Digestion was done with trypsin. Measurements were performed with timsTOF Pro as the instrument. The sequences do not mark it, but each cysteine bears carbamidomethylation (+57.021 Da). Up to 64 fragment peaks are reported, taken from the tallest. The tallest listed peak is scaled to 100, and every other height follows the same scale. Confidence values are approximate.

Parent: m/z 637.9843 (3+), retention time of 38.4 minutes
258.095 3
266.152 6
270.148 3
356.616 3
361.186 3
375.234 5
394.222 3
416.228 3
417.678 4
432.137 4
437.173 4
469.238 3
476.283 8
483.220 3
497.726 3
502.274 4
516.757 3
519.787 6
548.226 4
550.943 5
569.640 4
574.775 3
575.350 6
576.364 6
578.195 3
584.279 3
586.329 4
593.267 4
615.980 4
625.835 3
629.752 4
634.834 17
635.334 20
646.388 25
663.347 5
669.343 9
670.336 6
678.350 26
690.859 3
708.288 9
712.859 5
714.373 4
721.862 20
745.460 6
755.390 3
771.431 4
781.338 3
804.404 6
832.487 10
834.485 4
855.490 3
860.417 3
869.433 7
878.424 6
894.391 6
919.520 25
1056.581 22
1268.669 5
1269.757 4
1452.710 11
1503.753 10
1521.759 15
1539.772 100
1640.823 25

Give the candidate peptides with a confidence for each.
GVDTPSSPDHSSVAVTLSR
Certainty: 0.99
Could also be: -

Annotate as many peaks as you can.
{"y3": 375.234, "y4": 476.283, "y10-H2O^2": 519.787, "y5": 575.350, "y12-H2O^2": 625.835, "y12^2": 634.834, "y12^2 isotope": 635.334, "y6": 646.388, "y13-H2O^2": 669.343, "y13^2": 678.350, "y14-H2O^2": 712.859, "y14^2": 721.862, "y7": 745.460, "y8": 832.487, "b18-H2O^2": 860.417, "y17^2": 878.424, "y9": 919.520, "y10": 1056.581, "y12": 1268.669, "y15-H2O": 1521.759, "y15": 1539.772, "y16": 1640.823}